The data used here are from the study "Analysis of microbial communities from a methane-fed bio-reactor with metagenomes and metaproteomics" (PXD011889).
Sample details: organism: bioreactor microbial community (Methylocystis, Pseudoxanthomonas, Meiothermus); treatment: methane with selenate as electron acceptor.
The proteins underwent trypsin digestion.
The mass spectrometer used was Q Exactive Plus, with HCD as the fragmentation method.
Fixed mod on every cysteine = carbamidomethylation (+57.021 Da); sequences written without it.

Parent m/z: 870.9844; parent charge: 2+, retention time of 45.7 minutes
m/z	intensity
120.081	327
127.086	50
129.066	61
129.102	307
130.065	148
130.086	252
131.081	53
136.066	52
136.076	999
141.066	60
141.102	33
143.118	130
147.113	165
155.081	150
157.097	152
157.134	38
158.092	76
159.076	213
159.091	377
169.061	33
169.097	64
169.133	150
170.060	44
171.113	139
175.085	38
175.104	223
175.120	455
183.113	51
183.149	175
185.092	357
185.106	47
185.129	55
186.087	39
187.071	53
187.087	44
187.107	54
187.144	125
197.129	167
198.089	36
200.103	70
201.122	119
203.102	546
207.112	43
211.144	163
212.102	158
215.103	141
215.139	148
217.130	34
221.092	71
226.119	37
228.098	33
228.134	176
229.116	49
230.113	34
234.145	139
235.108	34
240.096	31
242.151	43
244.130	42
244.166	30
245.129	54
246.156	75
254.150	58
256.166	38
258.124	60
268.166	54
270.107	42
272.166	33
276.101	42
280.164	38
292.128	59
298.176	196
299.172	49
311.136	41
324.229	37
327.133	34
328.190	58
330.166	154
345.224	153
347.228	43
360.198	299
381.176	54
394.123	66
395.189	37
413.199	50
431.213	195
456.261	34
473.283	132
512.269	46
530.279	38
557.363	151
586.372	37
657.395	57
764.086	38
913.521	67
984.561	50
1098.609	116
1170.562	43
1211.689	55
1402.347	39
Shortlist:
1. TTLDVLNAQQALLNAR (confidence 0.99)
PTMs: none
Calculated mass: 1739.9530 Da
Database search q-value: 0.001
Marked peaks: 158.09 y1-NH3 | 175.10 a2 | 175.12 y1 | 185.09 b2-H2O | 203.10 b2 | 246.16 y2 | 298.18 b3-H2O | 299.17 internal LNA | 330.17 internal TLD | 360.20 y3 | 413.20 b4-H2O | 431.21 b4 | 456.26 y4-NH3 | 473.28 y4 | 512.27 b5-H2O | 530.28 b5 | 586.37 y5 | 657.40 y6 | 913.52 y8 | 984.56 y9 | 1098.61 y10 | 1211.69 y11